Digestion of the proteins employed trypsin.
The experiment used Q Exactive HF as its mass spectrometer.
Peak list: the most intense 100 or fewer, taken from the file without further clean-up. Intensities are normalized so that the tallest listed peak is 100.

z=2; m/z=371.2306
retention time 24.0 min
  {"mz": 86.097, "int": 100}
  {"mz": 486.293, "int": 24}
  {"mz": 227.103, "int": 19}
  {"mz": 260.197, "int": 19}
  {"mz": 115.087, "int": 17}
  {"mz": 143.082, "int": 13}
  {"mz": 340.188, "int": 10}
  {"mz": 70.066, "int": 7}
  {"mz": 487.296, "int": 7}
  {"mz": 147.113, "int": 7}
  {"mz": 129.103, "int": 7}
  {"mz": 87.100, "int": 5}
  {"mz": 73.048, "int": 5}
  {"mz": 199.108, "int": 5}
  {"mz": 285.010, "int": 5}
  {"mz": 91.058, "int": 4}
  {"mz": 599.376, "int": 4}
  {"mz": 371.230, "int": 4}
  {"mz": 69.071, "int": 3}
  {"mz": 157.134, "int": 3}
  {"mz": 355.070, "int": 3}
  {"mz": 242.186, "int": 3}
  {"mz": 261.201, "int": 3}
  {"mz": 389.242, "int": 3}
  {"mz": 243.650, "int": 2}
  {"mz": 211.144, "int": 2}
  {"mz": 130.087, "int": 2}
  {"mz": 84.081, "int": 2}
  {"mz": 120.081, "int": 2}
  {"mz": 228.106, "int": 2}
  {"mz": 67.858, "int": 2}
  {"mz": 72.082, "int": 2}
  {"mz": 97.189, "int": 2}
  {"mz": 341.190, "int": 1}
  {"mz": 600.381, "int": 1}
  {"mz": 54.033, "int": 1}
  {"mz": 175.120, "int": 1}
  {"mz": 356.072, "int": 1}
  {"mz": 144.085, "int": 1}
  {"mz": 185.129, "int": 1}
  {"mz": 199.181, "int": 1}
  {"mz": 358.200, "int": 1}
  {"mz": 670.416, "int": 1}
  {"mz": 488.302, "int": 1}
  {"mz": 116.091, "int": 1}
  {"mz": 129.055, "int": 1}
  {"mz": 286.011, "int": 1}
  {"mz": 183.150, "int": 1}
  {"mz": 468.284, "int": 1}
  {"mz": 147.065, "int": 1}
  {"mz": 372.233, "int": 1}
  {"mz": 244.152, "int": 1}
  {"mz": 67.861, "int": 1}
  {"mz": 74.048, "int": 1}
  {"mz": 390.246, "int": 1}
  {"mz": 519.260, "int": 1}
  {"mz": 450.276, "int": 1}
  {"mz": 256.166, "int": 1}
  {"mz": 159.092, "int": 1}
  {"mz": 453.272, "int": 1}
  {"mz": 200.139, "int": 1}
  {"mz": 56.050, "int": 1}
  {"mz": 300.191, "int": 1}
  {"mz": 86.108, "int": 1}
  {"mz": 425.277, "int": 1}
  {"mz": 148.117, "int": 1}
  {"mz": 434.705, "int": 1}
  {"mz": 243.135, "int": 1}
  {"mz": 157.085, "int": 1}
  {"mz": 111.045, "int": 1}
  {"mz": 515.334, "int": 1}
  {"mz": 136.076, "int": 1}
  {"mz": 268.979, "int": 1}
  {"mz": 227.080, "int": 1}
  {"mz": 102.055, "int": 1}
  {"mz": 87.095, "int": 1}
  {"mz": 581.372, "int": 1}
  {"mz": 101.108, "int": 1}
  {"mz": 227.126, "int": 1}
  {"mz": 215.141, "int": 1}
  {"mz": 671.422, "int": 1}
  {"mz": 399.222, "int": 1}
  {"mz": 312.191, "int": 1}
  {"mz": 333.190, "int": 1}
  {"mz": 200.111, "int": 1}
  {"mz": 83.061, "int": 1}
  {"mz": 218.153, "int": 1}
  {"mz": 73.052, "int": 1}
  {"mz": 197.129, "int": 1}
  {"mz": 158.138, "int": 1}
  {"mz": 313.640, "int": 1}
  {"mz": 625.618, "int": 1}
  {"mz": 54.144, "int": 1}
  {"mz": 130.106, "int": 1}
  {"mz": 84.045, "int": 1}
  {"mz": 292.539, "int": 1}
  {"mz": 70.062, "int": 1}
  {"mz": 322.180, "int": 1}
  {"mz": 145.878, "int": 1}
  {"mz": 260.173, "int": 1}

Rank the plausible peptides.
#1 AAIPELK: firm, 99%

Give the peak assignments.
immonium P = 70.066, immonium E-H2O = 84.045, immonium K-NH3 = 84.081, immonium L/I = 86.097, immonium L/I 13C = 87.100, immonium K = 101.108, immonium E = 102.055, a2+ = 115.087, a2+ 13C = 116.091, y1-H2O+ = 129.103, y1-NH3+ = 130.087, y1-H2O+ 13C = 130.106, b2+ = 143.082, b2+ 13C = 144.085, y1+ = 147.113, y1+ 13C = 148.117, int AI-CO = 157.134, int AI-CO 13C = 158.138, int IP-CO = 183.150, int AI = 185.129, int PE-CO = 199.108, int PE-CO 13C = 200.111, int IP = 211.144, int EL-CO = 215.141, int PE = 227.103, int PE 13C = 228.106, y2-H2O+ = 242.186, int EL = 243.135, y4++ = 243.650, y4++ 13C = 244.152, b3+ = 256.166, y2+ = 260.197, y2+ 13C = 261.201, y5++ = 300.191, int IPE = 340.188, int IPE 13C = 341.190, parent++ = 371.230, y3+ = 389.242, y3+ 13C = 390.246, int IPEL = 453.272, y4-H2O+ = 468.284, y4+ = 486.293, y4+ 13C = 487.296, y4+ 13C2 = 488.302, y5-H2O+ = 581.372, y5+ = 599.376, y5+ 13C = 600.381, y6+ = 670.416, y6+ 13C = 671.422

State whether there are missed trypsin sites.
No missed sites.